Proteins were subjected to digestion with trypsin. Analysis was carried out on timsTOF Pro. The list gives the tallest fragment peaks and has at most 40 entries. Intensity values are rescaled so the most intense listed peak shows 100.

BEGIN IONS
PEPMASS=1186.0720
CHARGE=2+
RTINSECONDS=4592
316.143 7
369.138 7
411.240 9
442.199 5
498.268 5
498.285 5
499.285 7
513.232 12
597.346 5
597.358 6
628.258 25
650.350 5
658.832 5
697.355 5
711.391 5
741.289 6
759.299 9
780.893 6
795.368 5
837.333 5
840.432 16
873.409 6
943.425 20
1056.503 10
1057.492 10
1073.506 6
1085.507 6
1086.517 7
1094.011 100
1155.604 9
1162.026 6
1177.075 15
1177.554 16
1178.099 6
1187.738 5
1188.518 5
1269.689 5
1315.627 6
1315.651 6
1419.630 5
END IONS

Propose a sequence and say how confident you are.
AIPTNEADMLC[+57.0215]TTIENVSHVR, near certain

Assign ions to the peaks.
411.240: y3
498.285: y4
597.346: y5
711.391: y6
840.432: y7
1155.604: y10
1315.651: y11
873.409: y15(2+)
1094.011: y19(2+)
697.355: b7
943.425: b9
1056.503: b10
1085.507: y19-NH3(2+)
795.368: b8-NH3
1177.075: prec-H2O(2+)
1177.554: prec-NH3(2+)
513.232: PTNEA internal
628.258: PTNEAD internal